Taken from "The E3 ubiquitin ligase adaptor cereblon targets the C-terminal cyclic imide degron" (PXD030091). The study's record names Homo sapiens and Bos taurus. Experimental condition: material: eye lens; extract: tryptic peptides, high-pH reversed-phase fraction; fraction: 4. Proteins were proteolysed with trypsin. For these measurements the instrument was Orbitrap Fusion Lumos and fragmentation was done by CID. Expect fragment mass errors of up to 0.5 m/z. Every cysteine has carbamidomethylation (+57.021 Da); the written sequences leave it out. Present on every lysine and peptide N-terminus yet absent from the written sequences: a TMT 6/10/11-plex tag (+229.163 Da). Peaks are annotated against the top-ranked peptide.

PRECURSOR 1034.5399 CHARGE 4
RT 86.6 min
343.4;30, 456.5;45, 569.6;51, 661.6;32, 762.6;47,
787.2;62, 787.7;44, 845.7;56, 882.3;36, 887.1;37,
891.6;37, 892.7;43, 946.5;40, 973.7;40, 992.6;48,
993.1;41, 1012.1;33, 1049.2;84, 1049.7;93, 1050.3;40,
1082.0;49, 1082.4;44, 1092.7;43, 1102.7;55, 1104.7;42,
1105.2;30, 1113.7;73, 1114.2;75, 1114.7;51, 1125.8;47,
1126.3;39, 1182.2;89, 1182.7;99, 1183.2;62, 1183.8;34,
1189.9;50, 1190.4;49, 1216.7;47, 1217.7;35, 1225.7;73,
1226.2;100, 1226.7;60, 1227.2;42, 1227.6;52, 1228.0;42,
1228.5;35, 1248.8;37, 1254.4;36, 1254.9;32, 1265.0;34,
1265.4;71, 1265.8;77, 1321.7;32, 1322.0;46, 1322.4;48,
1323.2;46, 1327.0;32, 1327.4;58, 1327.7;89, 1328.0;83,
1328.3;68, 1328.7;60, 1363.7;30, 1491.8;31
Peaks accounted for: y(4) 661.6 | y(5) 762.6 | y(6) 891.6 | y(7) 1248.8 | y(15)^2+ 1049.2 | y(16)^2+ 1113.7 | y(17)^2+ 1182.2 | y(18)^2+ 1225.7 | y(27)^3+ 1189.9 | y(29)^3+ 1265.4 | b(1) 343.4 | b(2) 456.5 | b(3) 569.6 | b(5) 845.7 | b(6) 973.7 | b(7) 1102.7 | b(8) 1216.7 | b(9) 1363.7 | b(10) 1491.8 | b(13)^2+ 887.1 | b(8) isotope 1217.7
Peptide matches: {"IIIFEQENFQGHSHELN[Ammonia-loss]GPCPNLKETGVEK": "possible", "IIIFEQENFQGHSHELNGPCPN[Ammonia-loss]LKETGVEK": "unlikely"}